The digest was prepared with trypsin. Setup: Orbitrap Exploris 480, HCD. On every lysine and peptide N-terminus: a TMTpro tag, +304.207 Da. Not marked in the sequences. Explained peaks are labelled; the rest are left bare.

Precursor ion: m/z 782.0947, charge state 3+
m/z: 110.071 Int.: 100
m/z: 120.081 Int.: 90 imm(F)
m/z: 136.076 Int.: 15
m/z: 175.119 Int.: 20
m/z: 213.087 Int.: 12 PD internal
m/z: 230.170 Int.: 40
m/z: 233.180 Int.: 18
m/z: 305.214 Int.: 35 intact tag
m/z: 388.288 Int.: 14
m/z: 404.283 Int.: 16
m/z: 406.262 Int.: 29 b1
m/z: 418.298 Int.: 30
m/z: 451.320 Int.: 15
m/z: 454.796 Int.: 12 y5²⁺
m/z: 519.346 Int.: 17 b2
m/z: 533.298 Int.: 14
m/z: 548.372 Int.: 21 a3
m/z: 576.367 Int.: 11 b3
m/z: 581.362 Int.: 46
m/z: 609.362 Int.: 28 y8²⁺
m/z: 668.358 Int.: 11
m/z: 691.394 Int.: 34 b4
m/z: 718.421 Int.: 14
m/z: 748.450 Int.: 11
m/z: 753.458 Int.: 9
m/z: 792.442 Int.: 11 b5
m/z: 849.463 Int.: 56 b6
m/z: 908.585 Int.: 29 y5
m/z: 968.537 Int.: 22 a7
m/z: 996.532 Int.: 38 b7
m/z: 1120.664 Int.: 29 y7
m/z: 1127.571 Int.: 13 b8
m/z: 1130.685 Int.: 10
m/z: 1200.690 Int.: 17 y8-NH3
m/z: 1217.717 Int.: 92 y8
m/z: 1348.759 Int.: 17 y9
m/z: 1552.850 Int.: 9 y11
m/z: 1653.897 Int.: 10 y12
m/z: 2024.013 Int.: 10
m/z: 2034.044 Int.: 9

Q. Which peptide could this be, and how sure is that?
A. TLGDTGFMPPDKITRS
Est. probability: 99%

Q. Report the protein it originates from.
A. Serine/threonine-protein phosphatase PGAM5, mitochondrial (PGAM5, Q96HS1), residues 274 to 289.

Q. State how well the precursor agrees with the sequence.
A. theoretical_mz=782.0991; error=-5.6 ppm.

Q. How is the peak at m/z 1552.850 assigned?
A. The peak at m/z 1552.850 is y11: the last 11 residues (GFMPPDKITRS), charge 1+.

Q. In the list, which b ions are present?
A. b1, b2, b3, b4, b5, b6, b7 and b8.